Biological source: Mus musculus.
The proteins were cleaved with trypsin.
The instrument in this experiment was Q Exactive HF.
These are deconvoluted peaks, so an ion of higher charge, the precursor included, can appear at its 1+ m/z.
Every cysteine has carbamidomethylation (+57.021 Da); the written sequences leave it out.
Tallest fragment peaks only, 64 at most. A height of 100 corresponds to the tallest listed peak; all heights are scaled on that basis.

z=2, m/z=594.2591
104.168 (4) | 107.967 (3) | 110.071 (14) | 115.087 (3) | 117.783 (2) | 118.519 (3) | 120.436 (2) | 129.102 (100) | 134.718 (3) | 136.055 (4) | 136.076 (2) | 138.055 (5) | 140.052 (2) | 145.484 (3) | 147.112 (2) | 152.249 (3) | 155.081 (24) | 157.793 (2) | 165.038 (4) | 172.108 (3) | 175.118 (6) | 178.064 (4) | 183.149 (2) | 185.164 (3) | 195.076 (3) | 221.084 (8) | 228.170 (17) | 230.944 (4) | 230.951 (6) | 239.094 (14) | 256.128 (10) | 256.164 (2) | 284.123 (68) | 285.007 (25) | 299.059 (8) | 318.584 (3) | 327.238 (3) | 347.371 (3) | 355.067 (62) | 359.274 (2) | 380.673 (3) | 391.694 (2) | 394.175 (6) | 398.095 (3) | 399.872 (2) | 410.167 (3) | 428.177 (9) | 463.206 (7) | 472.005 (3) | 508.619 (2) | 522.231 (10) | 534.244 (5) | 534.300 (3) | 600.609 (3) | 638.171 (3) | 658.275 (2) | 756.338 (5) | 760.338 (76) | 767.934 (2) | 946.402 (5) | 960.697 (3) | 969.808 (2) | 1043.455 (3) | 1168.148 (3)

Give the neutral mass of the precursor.
First m/z − 1.00728, then × 2: 1186.504 Da.

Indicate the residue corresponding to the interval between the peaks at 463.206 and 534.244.
Gap of 71.038 observed, consistent with residue mass 71.037 for alanine (A).

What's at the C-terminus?
Arginine (R).

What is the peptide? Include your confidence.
{"GSPGEPEAGACR": "99%"}

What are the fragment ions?
175.118 y1 | 284.123 internal PGE | 380.673 y7^2 | 410.167 b5-H2O | 428.177 b5 | 463.206 y4 | 522.231 y10^2 | 534.244 y5 | 760.338 y7 | 946.402 y9 | 1043.455 y10

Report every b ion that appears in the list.
b5.